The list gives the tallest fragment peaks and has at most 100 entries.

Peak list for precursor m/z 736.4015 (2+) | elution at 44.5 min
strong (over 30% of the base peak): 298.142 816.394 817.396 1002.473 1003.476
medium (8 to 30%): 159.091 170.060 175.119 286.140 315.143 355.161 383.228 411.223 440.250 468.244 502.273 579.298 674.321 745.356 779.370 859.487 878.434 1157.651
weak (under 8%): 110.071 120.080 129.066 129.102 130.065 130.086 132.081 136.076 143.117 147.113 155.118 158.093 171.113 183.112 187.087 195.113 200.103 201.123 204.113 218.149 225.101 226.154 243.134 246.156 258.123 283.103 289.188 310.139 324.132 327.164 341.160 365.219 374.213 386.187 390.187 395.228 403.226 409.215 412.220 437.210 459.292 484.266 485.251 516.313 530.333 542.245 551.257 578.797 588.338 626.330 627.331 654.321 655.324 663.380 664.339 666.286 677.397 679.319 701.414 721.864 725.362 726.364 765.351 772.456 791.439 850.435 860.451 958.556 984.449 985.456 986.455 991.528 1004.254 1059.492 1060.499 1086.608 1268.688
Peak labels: 147.113 (y1), 459.292 (y4), 588.338 (y5), 701.414 (y6), 772.456 (y7), 859.487 (y8), 958.556 (y9), 1086.608 (y10), 1157.651 (y11), 315.143 (b2), 386.187 (b3), 129.102 (y1-H2O), 130.086 (y1-NH3), 1268.688 (y12-NH3), 159.091 (immonium W)
Best candidate: WQAQVSAIEAQLK
Confidence: probable, 90%
PTMs: none
Formula: C66H106N18O20
Monoisotopic mass: 1470.7831 Da
Error: +3.6 ppm
Share of listed intensity explained: 12%
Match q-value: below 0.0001
Precursor neutral mass: 1470.788 Da

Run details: The proteins underwent trypsin digestion. For these measurements the instrument was Q Exactive and fragmentation was done by HCD.